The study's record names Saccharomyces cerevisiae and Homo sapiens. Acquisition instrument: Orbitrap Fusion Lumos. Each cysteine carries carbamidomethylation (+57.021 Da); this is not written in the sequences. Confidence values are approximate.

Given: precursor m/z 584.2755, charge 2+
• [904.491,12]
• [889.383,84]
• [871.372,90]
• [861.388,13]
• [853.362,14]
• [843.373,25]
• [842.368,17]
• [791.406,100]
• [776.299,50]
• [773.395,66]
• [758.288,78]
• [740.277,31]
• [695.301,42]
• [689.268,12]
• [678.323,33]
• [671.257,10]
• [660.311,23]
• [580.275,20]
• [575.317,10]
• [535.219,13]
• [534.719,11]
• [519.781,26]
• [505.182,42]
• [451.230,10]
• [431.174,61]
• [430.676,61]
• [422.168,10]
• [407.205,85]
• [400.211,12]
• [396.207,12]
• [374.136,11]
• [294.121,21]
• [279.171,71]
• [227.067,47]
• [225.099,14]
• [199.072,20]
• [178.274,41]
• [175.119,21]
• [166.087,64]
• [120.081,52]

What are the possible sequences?
SHS[Phospho]LPSSIIF
Assignment confidence: 95%

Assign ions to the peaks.
791.41 [b8-H3PO4], 871.37 [b8-H2O], 407.21 [b4-H3PO4], 889.38 [b8], 758.29 [b7-H2O], 279.17 [y2], 166.09 [y1], 120.08 [Imm-F], 776.30 [b7], 505.18 [b4], 678.32 [b7-H3PO4], 294.12 [b3-H3PO4], 225.10 [b2], 861.39 [a8], 689.27 [b6], 396.21 [b8-H3PO4++], 904.49 [b9-H3PO4], 671.26 [b6-H2O]

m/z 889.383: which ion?
The signal at m/z 889.383 corresponds to b8, namely the first 8 residues (SHSLPSSI), charge 1+.

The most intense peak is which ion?
The ion b8-H3PO4 gives the peak at m/z 791.406; it corresponds to the first 8 residues (SHSLPSSI), charge 1+ after loss of phosphoric acid.

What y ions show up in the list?
y1 and y2.

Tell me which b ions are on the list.
b2, b4, b6, b7 and b8.